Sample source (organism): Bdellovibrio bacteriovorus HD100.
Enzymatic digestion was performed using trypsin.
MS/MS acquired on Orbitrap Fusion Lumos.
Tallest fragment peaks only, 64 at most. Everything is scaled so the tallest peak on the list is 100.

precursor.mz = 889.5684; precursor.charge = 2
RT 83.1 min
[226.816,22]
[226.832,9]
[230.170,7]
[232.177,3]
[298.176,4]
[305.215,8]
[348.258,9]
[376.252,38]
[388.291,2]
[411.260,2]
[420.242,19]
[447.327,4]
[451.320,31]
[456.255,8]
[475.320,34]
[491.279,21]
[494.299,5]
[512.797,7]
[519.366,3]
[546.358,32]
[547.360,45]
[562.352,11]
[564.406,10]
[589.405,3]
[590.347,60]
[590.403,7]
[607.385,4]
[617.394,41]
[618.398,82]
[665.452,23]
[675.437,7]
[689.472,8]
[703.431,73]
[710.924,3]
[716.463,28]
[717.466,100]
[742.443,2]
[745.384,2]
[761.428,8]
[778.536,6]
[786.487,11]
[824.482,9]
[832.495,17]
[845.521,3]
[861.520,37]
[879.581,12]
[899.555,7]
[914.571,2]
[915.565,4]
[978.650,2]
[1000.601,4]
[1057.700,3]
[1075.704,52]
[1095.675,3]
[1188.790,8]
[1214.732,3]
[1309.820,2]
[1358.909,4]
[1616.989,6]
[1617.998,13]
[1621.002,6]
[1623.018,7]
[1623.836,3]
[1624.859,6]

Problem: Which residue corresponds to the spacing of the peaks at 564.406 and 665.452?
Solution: The difference is 101.046, which corresponds to threonine (T), residue mass 101.048.

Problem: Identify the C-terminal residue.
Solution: It is lysine (K).

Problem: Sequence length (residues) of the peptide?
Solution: Residues: 11.

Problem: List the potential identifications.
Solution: [TMTpro]-DAVIPVTITIK[TMTpro] 99%

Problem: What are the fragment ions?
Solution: int(PVT) at 298.176 | tag ion at 305.215 | int(IPVT) at 411.260 | b1 at 420.242 | y1 at 451.320 | b2 at 491.279 | a3 at 562.352 | y2 at 564.406 | b3 at 590.347 | y3 at 665.452 | a4 at 675.437 | b4 at 703.431 | y4 at 778.536 | y5 at 879.581 | b6 at 899.555 | y6 at 978.650 | b7 at 1000.601 | y7-H2O at 1057.700 | y7 at 1075.704 | b8-H2O at 1095.675 | y8 at 1188.790 | b9 at 1214.732